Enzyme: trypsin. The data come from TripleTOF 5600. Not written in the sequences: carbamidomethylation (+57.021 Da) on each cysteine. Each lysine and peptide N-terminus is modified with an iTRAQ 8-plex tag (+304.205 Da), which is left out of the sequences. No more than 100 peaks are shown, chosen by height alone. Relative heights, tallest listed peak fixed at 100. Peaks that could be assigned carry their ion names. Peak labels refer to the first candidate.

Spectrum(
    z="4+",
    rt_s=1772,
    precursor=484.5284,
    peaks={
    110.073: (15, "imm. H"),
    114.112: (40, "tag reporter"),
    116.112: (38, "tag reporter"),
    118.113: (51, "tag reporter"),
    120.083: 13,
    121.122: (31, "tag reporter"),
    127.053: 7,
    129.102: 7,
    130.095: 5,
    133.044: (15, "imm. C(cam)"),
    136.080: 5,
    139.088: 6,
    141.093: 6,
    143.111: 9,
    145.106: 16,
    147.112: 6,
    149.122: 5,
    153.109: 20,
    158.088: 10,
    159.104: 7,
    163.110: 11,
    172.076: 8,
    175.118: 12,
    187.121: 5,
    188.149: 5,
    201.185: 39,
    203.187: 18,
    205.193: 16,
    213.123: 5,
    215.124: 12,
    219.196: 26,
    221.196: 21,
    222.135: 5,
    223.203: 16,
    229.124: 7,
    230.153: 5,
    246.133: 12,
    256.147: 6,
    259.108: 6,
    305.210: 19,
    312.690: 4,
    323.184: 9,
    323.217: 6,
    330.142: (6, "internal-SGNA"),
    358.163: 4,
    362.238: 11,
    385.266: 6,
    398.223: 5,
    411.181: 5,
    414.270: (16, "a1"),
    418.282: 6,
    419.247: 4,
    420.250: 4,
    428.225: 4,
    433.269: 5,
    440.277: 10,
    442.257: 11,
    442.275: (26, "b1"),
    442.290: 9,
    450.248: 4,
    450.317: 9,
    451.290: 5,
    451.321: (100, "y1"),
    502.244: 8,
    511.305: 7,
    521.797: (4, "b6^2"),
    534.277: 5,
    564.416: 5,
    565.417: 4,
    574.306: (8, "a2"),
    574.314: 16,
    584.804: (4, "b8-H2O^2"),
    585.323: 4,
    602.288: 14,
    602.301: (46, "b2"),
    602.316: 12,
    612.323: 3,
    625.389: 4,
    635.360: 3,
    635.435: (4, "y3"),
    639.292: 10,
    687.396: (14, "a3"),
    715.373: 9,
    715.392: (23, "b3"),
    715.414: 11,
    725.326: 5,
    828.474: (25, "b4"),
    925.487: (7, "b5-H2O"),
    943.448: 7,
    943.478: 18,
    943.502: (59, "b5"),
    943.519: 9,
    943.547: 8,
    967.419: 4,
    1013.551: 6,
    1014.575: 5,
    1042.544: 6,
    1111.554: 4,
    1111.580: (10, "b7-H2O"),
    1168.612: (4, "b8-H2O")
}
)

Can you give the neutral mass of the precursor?
The expression (m/z − 1.00728) × 4 evaluates to 1934.084 Da.

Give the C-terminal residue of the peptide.
That is lysine (K).

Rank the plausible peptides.
HCILDVSGNAIK
Confidence in the match: 99%